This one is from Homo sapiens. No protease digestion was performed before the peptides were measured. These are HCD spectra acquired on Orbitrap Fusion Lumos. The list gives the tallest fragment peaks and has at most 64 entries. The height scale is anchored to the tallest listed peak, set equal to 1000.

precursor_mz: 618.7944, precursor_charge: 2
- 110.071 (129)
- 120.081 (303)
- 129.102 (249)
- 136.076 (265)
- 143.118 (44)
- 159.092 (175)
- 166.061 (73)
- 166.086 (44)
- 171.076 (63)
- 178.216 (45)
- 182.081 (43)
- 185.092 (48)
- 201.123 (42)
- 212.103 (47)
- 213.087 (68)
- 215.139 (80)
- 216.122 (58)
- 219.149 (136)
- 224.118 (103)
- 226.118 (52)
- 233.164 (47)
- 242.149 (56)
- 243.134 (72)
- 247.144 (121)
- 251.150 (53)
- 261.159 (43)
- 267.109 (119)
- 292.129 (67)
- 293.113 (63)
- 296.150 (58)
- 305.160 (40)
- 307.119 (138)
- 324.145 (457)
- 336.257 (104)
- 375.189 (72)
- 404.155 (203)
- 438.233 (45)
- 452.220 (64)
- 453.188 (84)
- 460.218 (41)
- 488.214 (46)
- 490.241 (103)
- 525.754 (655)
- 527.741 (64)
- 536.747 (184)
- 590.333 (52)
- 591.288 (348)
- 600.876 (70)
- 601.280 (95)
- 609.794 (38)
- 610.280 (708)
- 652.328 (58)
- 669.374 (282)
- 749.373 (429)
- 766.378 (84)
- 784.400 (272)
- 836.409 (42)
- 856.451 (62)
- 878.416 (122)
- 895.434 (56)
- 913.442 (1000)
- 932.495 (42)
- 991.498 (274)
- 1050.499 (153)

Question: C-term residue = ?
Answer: F, phenylalanine.

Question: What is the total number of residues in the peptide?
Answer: Number of residues: 9.

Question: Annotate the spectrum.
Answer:
mz,ion
110.07,imm(H)
120.08,imm(F)
159.09,imm(W)
166.09,y1
201.12,int SL
233.16,int LF-28
261.16,int LF
267.11,int HE
296.15,a2
305.16,y2-17
324.15,b2
453.19,b3
525.75,y8(2+)
527.74,b8-17(2+)
609.79,precursor-18(2+)
610.28,precursor-17(2+)
669.37,y5
784.40,y6
895.43,y7-18
913.44,y7
1050.50,y8

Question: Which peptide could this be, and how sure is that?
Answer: WHEDSLFRF 99%

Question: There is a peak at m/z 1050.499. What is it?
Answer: Ion y8 is the peak at m/z 1050.499: the last 8 residues (HEDSLFRF), charge 1+.

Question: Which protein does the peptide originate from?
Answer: 7-alpha-hydroxycholest-4-en-3-one 12-alpha-hydroxylase (CYP8B1, Q9UNU6), residues 164 to 172.

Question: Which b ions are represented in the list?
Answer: b2 and b3.